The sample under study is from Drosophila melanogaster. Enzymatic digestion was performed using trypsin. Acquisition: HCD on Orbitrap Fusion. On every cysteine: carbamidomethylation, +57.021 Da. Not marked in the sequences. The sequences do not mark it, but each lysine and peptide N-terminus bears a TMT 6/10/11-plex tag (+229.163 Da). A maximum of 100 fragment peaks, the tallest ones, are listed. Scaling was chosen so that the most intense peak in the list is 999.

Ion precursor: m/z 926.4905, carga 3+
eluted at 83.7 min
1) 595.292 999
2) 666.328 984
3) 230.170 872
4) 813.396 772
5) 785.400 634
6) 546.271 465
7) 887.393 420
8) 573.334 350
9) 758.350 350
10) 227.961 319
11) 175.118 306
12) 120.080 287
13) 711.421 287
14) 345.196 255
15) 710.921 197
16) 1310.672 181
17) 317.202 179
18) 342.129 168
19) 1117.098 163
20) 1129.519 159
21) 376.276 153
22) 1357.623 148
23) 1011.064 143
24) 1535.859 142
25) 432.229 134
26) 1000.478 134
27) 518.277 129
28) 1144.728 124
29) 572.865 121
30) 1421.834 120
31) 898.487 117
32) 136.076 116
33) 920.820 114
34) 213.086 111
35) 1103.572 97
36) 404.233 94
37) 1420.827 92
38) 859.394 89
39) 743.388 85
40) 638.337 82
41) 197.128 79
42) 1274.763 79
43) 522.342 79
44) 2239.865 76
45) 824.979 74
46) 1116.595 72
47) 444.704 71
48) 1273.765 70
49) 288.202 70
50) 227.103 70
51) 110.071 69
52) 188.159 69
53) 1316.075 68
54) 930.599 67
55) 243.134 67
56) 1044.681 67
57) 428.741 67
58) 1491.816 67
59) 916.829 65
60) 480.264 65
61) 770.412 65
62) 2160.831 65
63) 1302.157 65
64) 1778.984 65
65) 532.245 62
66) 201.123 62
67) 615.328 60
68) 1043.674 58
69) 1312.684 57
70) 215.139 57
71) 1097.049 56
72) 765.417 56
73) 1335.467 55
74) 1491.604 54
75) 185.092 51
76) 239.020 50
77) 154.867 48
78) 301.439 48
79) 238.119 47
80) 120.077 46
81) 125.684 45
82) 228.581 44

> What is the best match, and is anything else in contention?
  DSNPDEIEIDFETLKPSTLR (high)

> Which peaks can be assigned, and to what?
imm F = 120.080, y1+ = 175.118, tag ion = 230.170, y2+ = 288.202, a1+ = 317.202, PDE internal = 342.129, b1+ = 345.196, a2+ = 404.233, b2+ = 432.229, a3+ = 518.277, y7++ = 522.342, b3+ = 546.271, y8++ = 572.865, y5+ = 573.334, y10++ = 710.921, y10++ isotope = 711.421, b5+ = 758.350, y12++ = 824.979, a6+ = 859.394, b6+ = 887.393, parent-NH3+++ = 920.820, y6+ = 930.599, b7+ = 1000.478, y7+ = 1043.674, y7+ isotope = 1044.681, y17++ = 1116.595, y17++ isotope = 1117.098, b8+ = 1129.519, y8+ = 1144.728, y9+ = 1273.765, y9+ isotope = 1274.763, b10+ = 1357.623, y10+ = 1420.827, y10+ isotope = 1421.834, y11+ = 1535.859

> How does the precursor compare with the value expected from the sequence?
Compared with the calculated m/z (926.4918), the error amounts to -1.4 ppm.

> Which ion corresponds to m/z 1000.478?
Assignment for m/z 1000.478: b7+, i.e. the first 7 residues (DSNPDEI), charge 1+.

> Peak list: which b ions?
b1, b2, b3, b5, b6, b7, b8 and b10.

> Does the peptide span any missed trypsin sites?
The peptide contains none.